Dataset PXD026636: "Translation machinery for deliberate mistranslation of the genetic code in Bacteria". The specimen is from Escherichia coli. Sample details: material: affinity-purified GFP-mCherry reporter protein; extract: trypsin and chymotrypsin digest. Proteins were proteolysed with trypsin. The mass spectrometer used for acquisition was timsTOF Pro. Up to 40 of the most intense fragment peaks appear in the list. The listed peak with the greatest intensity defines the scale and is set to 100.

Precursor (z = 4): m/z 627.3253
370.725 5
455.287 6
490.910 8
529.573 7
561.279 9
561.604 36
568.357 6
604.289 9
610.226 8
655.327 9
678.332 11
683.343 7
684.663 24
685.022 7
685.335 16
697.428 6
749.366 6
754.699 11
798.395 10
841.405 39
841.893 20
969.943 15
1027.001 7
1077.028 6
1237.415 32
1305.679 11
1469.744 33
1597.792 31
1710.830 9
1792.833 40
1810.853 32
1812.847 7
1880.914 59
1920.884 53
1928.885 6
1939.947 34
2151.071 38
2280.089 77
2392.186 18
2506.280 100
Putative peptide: ILEVLQEPDN(deam)HHVSAEDLYKR - speculative
Neutral mass: 2505.272 Da
Annotated peaks: 455.287 is b4, 561.279 is y14^3+, 604.289 is y15^3+, 684.663 is y17^3+, 798.395 is y20^3+, 841.405 is y14^2+, 969.943 is y16^2+, 1792.833 is y15-18, 1810.853 is y15, 1812.847 is b16, 1920.884 is y16-18, 2151.071 is y18, 2280.089 is y19